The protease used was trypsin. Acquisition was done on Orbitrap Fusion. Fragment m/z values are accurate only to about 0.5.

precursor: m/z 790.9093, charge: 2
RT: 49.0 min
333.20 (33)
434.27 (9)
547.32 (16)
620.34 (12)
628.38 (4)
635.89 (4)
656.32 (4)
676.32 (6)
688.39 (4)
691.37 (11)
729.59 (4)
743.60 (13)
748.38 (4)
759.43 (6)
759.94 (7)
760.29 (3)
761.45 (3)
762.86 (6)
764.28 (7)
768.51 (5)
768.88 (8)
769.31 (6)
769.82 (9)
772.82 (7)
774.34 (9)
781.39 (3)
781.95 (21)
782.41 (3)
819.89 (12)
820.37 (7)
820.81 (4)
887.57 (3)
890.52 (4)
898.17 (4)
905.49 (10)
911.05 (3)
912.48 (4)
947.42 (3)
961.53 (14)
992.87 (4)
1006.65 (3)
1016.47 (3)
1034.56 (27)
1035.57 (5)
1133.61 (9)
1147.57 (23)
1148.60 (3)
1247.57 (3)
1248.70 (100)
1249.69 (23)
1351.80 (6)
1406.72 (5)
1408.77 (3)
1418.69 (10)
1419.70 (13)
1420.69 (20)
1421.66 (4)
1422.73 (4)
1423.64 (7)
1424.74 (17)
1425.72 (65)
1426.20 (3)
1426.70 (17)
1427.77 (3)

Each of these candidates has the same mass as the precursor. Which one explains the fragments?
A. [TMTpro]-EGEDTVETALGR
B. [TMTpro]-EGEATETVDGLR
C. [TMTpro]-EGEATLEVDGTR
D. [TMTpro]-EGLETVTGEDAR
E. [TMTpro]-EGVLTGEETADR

C, namely [TMTpro]-EGEATLEVDGTR.

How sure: 0.99
Assignments:
1248.70	b9
333.20	y3
1034.56	b7
1249.69	b9 13C
1147.57	y11
781.95	prec-H2O++
547.32	y5
961.53	y9
620.34	b3
691.37	b4
905.49	b6
434.27	b1
1133.61	b8
774.34	b5-H2O
676.32	y6
1035.57	b7 13C
1406.72	b11
890.52	y8
1148.60	y11 13C
1016.47	b7-H2O
887.57	b6-H2O